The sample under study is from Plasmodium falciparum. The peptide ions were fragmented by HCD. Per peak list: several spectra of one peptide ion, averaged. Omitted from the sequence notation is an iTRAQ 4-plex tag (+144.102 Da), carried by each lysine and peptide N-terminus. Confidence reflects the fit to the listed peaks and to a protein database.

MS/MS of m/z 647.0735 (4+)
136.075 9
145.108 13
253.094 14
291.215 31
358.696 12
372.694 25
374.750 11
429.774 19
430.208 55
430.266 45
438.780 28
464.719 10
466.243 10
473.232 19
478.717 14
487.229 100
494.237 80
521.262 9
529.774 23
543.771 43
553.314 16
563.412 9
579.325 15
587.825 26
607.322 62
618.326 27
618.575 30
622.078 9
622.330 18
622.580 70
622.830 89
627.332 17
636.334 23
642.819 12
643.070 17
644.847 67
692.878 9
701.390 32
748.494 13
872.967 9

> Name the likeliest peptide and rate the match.
- YGEIHDNLLNS[+79.9663]NDQGQKK (confidence 99%)

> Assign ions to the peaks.
- b7²⁺, 487.229
- precursor-H3PO4⁴⁺ M+1, 622.830
- b3, 494.237
- precursor-H3PO4⁴⁺, 622.580
- y9-H3PO4²⁺, 644.847
- b4, 607.322
- b6²⁺, 430.208
- y5-NH3²⁺, 430.266
- b8²⁺, 543.771
- y10-H3PO4²⁺, 701.390
- y1, 291.215
- y5²⁺, 438.780
- y8-H3PO4²⁺, 587.825
- b5²⁺, 372.694
- precursor-NH3⁴⁺ M+1, 643.070
- y7²⁺, 553.314
- a4, 579.325
- b7-NH3²⁺, 478.717
- HD internal, 253.094
- y4, 748.494
- intact tag, 145.108
- precursor-NH3⁴⁺, 642.819
- y4²⁺, 374.750
- a3, 466.243
- Y immonium, 136.075
- y2, 563.412

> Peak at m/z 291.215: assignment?
That's y1 at m/z 291.215, in other words the last residue (K), charge 1+.

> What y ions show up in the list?
y1, y2, y4, y5 and y7.

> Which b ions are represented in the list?
b3, b4, b5, b6, b7 and b8.